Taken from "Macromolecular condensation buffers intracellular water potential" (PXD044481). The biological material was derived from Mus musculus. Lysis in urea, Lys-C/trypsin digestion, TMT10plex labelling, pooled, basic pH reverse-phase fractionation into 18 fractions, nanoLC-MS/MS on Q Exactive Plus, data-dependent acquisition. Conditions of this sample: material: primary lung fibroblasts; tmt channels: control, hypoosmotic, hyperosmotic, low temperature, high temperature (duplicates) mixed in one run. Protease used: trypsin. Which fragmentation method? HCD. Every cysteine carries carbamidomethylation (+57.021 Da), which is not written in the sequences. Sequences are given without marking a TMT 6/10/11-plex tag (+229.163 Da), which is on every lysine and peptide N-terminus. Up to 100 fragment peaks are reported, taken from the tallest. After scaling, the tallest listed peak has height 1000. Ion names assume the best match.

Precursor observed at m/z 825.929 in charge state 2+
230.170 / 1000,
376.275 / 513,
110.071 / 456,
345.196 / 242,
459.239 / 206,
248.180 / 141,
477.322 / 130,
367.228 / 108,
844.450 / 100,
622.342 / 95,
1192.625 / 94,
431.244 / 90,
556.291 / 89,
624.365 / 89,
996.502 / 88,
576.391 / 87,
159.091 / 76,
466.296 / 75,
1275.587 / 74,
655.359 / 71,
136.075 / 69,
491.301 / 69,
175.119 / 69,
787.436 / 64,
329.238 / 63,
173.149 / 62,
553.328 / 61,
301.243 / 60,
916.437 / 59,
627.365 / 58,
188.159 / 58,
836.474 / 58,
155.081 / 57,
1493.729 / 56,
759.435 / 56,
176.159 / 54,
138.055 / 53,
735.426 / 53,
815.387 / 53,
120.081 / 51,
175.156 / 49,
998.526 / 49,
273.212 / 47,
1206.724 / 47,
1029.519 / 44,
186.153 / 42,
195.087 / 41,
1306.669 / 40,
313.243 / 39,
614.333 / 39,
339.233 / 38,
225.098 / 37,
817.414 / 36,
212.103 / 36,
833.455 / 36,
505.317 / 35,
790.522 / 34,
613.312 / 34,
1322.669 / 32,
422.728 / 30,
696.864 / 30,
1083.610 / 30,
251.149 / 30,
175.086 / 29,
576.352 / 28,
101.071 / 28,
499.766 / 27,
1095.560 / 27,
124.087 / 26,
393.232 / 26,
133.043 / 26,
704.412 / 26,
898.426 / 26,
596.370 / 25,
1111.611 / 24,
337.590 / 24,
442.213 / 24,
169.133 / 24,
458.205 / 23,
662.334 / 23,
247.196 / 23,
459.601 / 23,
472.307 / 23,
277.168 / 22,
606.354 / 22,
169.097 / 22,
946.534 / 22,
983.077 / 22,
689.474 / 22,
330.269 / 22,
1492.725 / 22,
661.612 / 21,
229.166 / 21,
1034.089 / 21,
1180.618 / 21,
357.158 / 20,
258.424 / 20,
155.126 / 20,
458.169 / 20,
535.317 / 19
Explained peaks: 230.17 tag ion | 376.28 y1 | 345.20 b1 | 459.24 b2 | 622.34 y3 | 1192.63 y8 | 431.24 a2 | 556.29 b3 | 996.50 y6 | 1275.59 b9 | 655.36 b4 | 491.30 y2 | 916.44 b6 | 627.37 a4 | 836.47 y5 | 735.43 y4 | 815.39 b5 | 1029.52 b7 | 1306.67 y9 | 817.41 p-NH3^2 | 133.04 C(cam) immonium | 898.43 b6-H2O | 442.21 b2-NH3 | 458.21 int(PVCT) | 357.16 int(PVC)
Top hit: DNPVCTLMDK, very high, 99%
Theoretical neutral mass: 1649.8523 Da | Cleavages seen: 9 of 9 | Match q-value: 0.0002 | From protein: T-complex protein 11-like protein 2 (Tcp11l2, Q8K1H7) | Location: 429-438 | Species: Mus musculus | Measured neutral mass: 1649.843 Da | Order taken from the database: none